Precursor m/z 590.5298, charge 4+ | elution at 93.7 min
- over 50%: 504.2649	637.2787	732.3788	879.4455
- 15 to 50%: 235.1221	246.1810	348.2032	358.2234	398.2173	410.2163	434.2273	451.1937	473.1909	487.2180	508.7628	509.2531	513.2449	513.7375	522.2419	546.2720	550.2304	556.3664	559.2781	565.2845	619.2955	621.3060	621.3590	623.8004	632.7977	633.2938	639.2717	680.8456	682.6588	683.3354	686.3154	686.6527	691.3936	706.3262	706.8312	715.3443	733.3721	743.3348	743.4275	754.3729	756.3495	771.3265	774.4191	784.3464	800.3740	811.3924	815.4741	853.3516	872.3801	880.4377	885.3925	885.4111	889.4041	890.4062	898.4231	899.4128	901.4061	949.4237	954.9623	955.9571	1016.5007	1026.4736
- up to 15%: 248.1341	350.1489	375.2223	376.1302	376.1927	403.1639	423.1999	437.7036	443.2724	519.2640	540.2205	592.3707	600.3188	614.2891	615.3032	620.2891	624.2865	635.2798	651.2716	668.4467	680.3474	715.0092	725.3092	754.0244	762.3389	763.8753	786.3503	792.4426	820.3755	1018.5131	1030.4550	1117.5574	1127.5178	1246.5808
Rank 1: TDPHLC[Propionamide]DFLETHFLDEEVK
Match confidence: high
Mods: propionamide on C6 | Molecular formula: C105H155N25O35S | Precursor mass error: +2.7 ppm | Explained intensity: 45% | Cleavages seen: 16 of 18 | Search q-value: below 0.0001 | Measured neutral mass: 2358.090 Da
Assigned peaks: y2 (246.18), y3 (375.22), y4 (504.26), y5 (619.30), y6 (732.38), y7 (879.45), y8 (1016.50), y8(2+) (508.76), y9 (1117.56), y9(2+) (559.28), y10 (1246.58), y10(2+) (623.80), y11(2+) (680.35), y13(2+) (811.39), y14(2+) (898.42), y15(2+) (954.96), y16(3+) (682.66), y17(3+) (715.01), b4 (451.19), b7 (853.35), y6-17 (715.34), y14-18(2+) (889.40), b5-18 (546.27), a4 (423.20), internal PHL (348.20), internal DPH (350.15), internal HFL (398.22), internal LC[Propionamide]D (403.16), internal DEEV (473.19), internal HFLD (513.24), internal HLC[Propionamide]D (540.22), internal LC[Propionamide]DF (550.23), internal PHLC[Propionamide]D (637.28), internal PHLC[Propionamide]DF (784.35)

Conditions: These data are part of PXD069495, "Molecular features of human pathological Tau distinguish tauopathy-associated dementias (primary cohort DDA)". The sample was taken from Homo sapiens. Sample details: material: cerebral cortex; clinical group: Alzheimer disease; extract: sarkosyl-insoluble fraction. The proteins underwent trypsin digestion. Data were collected on timsTOF Pro.